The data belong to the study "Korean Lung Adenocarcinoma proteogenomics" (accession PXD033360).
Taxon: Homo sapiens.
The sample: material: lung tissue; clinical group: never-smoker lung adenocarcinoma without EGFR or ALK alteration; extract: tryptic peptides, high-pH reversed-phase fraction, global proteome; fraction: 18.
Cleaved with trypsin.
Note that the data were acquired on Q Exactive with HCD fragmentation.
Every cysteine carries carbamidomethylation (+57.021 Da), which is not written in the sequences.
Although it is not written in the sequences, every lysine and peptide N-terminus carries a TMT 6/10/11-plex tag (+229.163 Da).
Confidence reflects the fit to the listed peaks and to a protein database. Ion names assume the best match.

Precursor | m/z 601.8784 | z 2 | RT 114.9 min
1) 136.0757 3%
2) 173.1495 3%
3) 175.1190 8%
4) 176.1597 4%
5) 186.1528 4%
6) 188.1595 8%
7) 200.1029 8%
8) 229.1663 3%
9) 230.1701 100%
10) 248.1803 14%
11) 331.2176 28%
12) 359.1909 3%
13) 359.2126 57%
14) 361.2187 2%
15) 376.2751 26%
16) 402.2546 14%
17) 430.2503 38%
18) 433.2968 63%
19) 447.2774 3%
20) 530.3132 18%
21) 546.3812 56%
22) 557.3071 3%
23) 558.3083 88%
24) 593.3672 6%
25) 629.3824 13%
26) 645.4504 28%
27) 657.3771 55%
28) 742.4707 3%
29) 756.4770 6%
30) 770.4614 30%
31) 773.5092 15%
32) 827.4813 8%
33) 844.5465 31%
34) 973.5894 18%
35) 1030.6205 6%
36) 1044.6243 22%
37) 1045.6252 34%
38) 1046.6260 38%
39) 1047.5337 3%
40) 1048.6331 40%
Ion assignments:
ion	m/z
int. AQ	200.10
intact tag	230.17
a1+	331.22
b1+	359.21
y1+	376.28
a2+	402.25
b2+	430.25
y2+	433.30
a3+	530.31
y3+	546.38
b3+	558.31
prec-NH3++	593.37
a4+	629.38
y4+	645.45
b4+	657.38
a5+	742.47
y5-NH3+	756.48
b5+	770.46
y5+	773.51
b6+	827.48
y6+	844.55
Best candidate: EAQVLGK (almost certain)
Modifications: only the fixed ones | Elemental formula: C48[13C]8H97N11[15N]2O15 | Error: -1.1 ppm | Intensity explained: 76% | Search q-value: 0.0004 | Protein: Rhotekin (RTKN, Q9BST9) | Location: 94-100